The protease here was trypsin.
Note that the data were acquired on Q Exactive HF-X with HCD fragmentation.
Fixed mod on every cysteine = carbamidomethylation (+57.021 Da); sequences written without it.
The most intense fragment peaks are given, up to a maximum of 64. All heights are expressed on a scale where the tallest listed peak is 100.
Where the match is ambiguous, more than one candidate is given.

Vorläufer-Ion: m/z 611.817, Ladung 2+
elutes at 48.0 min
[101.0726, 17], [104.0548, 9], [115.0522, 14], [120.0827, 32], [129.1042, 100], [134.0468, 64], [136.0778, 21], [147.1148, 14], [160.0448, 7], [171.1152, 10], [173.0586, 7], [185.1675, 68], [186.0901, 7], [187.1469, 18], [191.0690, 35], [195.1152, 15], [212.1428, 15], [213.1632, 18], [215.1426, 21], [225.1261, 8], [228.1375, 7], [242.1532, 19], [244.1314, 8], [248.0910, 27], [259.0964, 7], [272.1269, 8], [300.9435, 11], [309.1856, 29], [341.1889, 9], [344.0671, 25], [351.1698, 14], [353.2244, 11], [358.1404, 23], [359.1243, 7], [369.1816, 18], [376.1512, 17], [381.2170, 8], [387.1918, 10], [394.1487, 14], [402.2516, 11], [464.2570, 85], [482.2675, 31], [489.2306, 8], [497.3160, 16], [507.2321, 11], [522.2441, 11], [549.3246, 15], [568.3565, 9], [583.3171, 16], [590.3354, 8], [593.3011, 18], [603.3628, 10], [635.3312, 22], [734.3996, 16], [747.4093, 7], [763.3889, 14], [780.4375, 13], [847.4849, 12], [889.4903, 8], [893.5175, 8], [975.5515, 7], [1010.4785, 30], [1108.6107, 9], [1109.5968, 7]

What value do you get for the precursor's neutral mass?
Taking the proton mass 1.00728 off the m/z and then multiplying by 2 gives 1221.619 Da.

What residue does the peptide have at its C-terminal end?
Aspartate [D].

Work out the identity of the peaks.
[(134.0468, "y1"), (191.0690, "y2"), (248.0910, "y3"), (376.1512, "y4"), (1010.4785, "y9"), (213.1632, "b2"), (603.3628, "b5"), (734.3996, "b6"), (847.4849, "b7"), (975.5515, "b8"), (173.0586, "y2-H2O"), (358.1404, "y4-H2O"), (359.1243, "y4-NH3"), (185.1675, "a2"), (394.1487, "int DFM"), (507.2321, "int DFML"), (522.2441, "int KDFM"), (101.0726, "imm. Q"), (104.0548, "imm. M"), (120.0827, "imm. F")]

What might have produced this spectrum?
{"VIKDFMLQGGD": "99%"}

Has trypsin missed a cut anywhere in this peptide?
Missed cleavages: 1; C-terminal to K3.

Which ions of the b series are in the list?
b2, b5, b6, b7 and b8.

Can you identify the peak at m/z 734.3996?
The peak at m/z 734.3996 comes from b6, that is, the first 6 residues (VIKDFM), charge 1+.

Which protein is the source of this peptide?
Peptidyl-prolyl cis-trans isomerase (BTBSAS_220004, A0A1D2LSK3, Brochothrix thermosphacta), residues 59 to 69.